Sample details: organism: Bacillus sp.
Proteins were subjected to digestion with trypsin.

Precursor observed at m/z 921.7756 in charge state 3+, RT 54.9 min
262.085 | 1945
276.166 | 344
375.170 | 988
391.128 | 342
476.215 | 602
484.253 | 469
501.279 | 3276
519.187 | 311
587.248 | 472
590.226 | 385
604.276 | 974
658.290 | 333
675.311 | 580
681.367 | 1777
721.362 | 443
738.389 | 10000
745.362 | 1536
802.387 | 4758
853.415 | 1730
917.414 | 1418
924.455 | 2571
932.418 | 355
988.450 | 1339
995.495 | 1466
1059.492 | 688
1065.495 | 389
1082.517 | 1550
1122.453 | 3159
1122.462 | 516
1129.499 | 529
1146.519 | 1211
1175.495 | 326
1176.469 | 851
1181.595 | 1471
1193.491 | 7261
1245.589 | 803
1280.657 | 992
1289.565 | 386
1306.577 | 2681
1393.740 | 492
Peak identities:
mz,ion
802.39,b8
917.41,b9
Sequence: GVASVC(+57.02)VEDWNNRKEFVC(+57.02)TVTHR
Match probability: 50%
Other possibilities: none of these, 50%